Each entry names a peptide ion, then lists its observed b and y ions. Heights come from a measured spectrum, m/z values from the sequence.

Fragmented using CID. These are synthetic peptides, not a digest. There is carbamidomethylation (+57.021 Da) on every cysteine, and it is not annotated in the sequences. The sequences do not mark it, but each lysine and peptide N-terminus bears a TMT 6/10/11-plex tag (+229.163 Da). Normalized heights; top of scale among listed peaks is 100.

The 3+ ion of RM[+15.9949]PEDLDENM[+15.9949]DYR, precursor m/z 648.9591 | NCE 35
338.182[100] y2 | 437.718[22] b5^2 | 551.774[30] b7^2 | 616.295[4] b8^2 | 804.348[96] b11^2 | 843.330[9] y6 | 1071.441[9] y8

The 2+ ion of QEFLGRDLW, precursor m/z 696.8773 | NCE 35
205.097[1] y1 | 318.181[1] y2 | 358.229[8] b1 | 380.211[5] y6^2 | 480.777[14] b6^2 | 487.271[18] b2 | 538.290[100] b7^2 | 589.309[4] y4 |
594.832[19] b8^2 | 634.340[13] b3 | 646.331[8] y5 | 747.424[15] b4 | 759.415[5] y6 | 804.445[7] b5 | 906.483[18] y7 | 1035.526[11] y8 |
1075.573[1] b7 | 1188.657[2] b8

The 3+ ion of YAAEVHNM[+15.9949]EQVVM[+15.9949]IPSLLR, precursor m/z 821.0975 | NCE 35
450.742[17] b6^2 | 464.271[6] b2 | 507.764[39] b7^2 | 535.308[11] b3 | 581.282[28] b8^2 | 585.372[94] y5 | 586.347[39] y10^2 | 645.803[44] b9^2 |
664.350[89] b4 | 698.456[33] y6 | 709.832[100] b10^2 | 724.386[6] y12^2 | 759.366[100] b11^2 | 763.419[61] b5 | 781.407[39] y13^2 | 808.901[28] b12^2 |
845.491[39] y7 | 882.418[72] b13^2 | 899.471[50] y15^2 | 900.478[56] b6 | 938.960[22] b14^2 | 944.560[67] y8 | 1014.521[11] b7 | 1043.628[33] y9 |
1087.545[11] b17^2 | 1144.087[6] b18^2 | 1171.687[17] y10 | 1300.729[17] y11

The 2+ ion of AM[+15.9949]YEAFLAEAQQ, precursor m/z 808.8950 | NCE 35
275.135[35] y2 | 301.207[4] b1 | 346.172[42] y3 | 448.243[8] b2 | 475.215[54] y4 | 546.252[54] y5 | 611.306[4] b3 | 659.336[54] y6 |
740.349[27] b4 | 877.441[12] y8 | 958.454[69] b6 | 1071.538[100] b7 | 1142.575[73] b8 | 1271.618[42] b9 | 1342.655[27] b10 | 1470.714[4] b11

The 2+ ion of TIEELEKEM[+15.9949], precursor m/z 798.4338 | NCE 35
331.218[14] b1 | 444.302[14] b2 | 573.345[32] b3 | 633.328[1] y8^2 | 651.389[69] b7^2 | 652.354[29] y3 | 702.387[51] b4 | 715.911[100] b8^2 |
781.396[12] y4 | 815.471[15] b5 | 894.480[15] y5 | 944.514[33] b6 | 1023.523[15] y6 | 1152.566[12] y7 | 1265.650[9] y8 | 1301.772[2] b7

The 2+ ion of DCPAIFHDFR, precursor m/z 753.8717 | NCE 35
322.187[80] y2 | 345.197[16] b1 | 437.214[2] y3 | 505.228[12] b2 | 535.768[3] b7^2 | 574.273[3] y4 | 593.282[17] b8^2 | 602.281[2] b3 |
666.816[6] b9^2 | 673.318[12] b4 | 721.342[12] y5 | 786.402[25] b5 | 834.426[3] y6 | 905.463[4] y7 | 933.470[19] b6 | 1002.516[19] y8 |
1070.529[6] b7 | 1162.546[19] y9 | 1185.556[100] b8 | 1332.624[4] b9

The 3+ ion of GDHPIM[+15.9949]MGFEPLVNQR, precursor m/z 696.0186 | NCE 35
287.192[2] b1 | 303.178[1] y2 | 318.669[2] b4^2 | 363.716[8] y6^2 | 375.211[14] b5^2 | 402.219[7] b2 | 417.220[16] y3 | 448.729[34] b6^2 |
514.249[20] b7^2 | 516.289[7] y4 | 530.283[2] y9^2 | 539.278[41] b3 | 542.759[26] b8^2 | 595.803[1] y10^2 | 616.294[21] b9^2 | 629.373[5] y5 |
636.330[1] b4 | 669.321[19] y11^2 | 680.815[100] b10^2 | 725.863[1] y12^2 | 726.426[61] y6 | 729.341[4] b11^2 | 749.414[14] b5 | 774.389[27] y13^2 |
785.883[7] b12^2 | 835.418[11] b13^2 | 842.919[1] y14^2 | 855.468[20] y7 | 892.439[2] b14^2 | 896.450[3] b6 | 900.432[1] y15^2 | 956.468[6] b15^2 |
1002.537[10] y8 | 1059.558[16] y9 | 1190.599[6] y10 | 1337.634[8] y11 | 1360.623[3] b10

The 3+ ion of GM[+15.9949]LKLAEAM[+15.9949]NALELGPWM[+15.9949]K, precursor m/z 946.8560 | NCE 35
376.276[11] y1 | 403.725[5] y4^2 | 432.236[2] y5^2 | 488.778[5] y6^2 | 523.311[2] y2 | 544.849[2] b6^2 | 609.841[9] y8^2 | 644.889[5] b8^2 |
645.360[7] y9^2 | 702.381[5] y10^2 | 709.390[5] y3 | 718.406[7] b9^2 | 775.899[14] y11^2 | 806.443[36] y4 | 811.418[45] y12^2 | 863.465[70] y5 |
867.488[43] b12^2 | 875.939[5] y13^2 | 904.569[100] b4 | 911.457[16] y14^2 | 932.010[45] b13^2 | 976.549[23] y6 | 988.552[75] b14^2 | 1017.653[55] b5 |
1088.690[7] b6 | 1105.591[20] y7 | 1158.628[5] b17^2 | 1203.171[5] y17^2 | 1217.733[9] b7 | 1218.675[20] y8 | 1232.146[5] b18^2 | 1276.688[5] y18^2 |
1288.770[2] b8 | 1289.713[5] y9 | 1403.755[5] y10 | 1621.828[2] y12

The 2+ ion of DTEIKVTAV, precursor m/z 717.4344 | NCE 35
345.197[15] b1 | 446.245[5] b2 | 523.318[65] b5^2 | 572.853[71] b6^2 | 575.287[23] b3 | 623.376[91] b7^2 | 658.895[100] b8^2 | 688.371[11] b4 |
746.497[12] y5 | 859.581[19] y6 | 988.624[8] y7 | 1045.629[3] b5 | 1089.672[16] y8 | 1144.698[2] b6

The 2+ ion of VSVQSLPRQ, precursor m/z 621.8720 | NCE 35
329.239[29] b1 | 400.230[19] y3 | 416.271[19] b2 | 513.314[8] y4 | 515.339[15] b3 | 548.837[100] b8^2 | 600.346[29] y5 | 643.398[19] b4 |
728.405[19] y6 | 730.430[33] b5 | 827.473[17] y7 | 843.514[62] b6 | 914.505[79] y8

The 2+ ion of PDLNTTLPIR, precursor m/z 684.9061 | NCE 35
385.256[11] y3 | 442.250[88] b2 | 464.285[1] y8^2 | 498.340[8] y4 | 555.334[8] b3 | 599.388[7] y5 | 669.377[21] b4 | 700.435[7] y6 |
770.425[7] b5 | 814.478[14] y7 | 871.472[18] b6 | 927.562[100] y8 | 984.556[42] b7 | 1042.589[8] y9 | 1081.609[4] b8 | 1194.693[19] b9